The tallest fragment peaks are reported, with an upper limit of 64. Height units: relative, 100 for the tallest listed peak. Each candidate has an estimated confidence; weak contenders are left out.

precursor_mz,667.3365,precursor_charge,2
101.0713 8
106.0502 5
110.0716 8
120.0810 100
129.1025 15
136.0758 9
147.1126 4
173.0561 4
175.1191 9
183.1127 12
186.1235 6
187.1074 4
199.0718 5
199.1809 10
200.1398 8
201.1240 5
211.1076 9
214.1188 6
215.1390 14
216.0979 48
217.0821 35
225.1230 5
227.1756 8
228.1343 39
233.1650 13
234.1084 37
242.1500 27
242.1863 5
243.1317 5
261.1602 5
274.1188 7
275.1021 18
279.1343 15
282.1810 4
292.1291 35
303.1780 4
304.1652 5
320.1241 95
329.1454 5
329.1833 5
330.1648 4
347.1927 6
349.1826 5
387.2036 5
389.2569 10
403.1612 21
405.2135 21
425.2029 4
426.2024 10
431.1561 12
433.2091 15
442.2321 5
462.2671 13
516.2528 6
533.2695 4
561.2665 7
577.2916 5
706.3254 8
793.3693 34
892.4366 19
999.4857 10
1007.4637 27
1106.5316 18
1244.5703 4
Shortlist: {"LNVDVSEDISSR": 0.99}
Formula: C54H92N16O23; Precursor error: +4.7 ppm; Matched intensity: 21%; Bonds covered: 8 of 11; Precursor neutral mass: 1332.658 Da; Residues whose order the peaks leave open: L1-N2, S6-E7
Interpreted peaks: 228.1343 is b2+, 793.3693 is y7+, 1007.4637 is y9+, 892.4366 is y8+, 1106.5316 is y10+, 462.2671 is y4+, 211.1076 is b2-NH3+, 175.1191 is y1+, 200.1398 is a2+, 577.2916 is y5+, 442.2321 is b4+, 329.1454 is NVD internal, 349.1826 is y3+, 425.2029 is b4-NH3+

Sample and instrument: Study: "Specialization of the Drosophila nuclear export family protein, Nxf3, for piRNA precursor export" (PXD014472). Sample origin: Drosophila melanogaster. The sample: strain: w1118; material: ovary; genotype: wild type (control); time: 3-5 days old; treatment: Nxf3 immunoprecipitation; extract: anti-Nxf3 immunoprecipitate, on-bead trypsin digest. Protein cleavage by trypsin. Acquisition: HCD on Q Exactive HF.